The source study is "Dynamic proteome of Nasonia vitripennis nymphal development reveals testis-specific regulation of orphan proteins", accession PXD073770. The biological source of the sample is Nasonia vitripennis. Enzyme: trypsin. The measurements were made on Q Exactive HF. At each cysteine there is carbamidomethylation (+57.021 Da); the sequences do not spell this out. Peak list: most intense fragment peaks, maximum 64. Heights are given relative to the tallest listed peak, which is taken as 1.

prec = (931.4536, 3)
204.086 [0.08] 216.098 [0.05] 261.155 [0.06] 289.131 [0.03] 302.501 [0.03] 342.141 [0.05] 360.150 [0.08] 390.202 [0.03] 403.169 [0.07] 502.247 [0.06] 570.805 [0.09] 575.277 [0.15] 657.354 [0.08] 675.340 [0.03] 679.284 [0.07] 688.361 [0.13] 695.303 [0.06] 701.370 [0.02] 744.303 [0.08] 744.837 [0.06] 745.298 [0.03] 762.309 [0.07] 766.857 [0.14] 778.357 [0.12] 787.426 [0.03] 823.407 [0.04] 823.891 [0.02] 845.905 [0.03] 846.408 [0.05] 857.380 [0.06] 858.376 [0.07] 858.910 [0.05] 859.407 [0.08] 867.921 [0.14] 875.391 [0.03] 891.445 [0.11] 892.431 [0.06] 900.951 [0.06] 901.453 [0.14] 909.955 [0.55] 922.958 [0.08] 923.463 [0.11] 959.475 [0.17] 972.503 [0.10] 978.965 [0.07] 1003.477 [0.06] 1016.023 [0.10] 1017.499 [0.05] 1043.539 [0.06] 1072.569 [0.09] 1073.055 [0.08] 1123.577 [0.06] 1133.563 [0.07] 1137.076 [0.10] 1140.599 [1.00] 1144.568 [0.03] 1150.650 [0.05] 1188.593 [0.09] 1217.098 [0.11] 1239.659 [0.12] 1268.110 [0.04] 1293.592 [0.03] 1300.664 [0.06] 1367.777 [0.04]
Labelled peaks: 216.10: int(NT); 261.16: y2; 289.13: int(CK); 342.14: b4-H2O; 360.15: b4; 390.20: y3; 502.25: int(NCKV); 570.81: y11++; 575.28: y5; 688.36: y6; 744.30: b7-H2O; 762.31: b7; 787.43: y7; 857.38: b8-H2O; 858.38: b8-NH3; 875.39: b8; 959.48: y17++; 972.50: y9; 1003.48: b18++; 1016.02: y18++; 1043.54: y10; 1072.57: y19++; 1123.58: y11-NH3; 1137.08: y20++; 1140.60: y11; 1217.10: y21++; 1239.66: y12; 1367.78: y13
First choice: GSNTCELIFENCKVPAANVLGQENK
Match confidence: 99%
Modified residues: only the fixed ones; Elemental formula: C117H190N34O41S2; Calculated monoisotopic mass: 2791.3269 Da; Error: +4.3 ppm; Intensity explained: 51%; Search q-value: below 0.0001; Taxon: Nasonia vitripennis; Precursor neutral mass: 2791.339 Da; Order not shown by the fragments: G1-T4, F9-C12, A17-N18, G21-Q22, N24-K25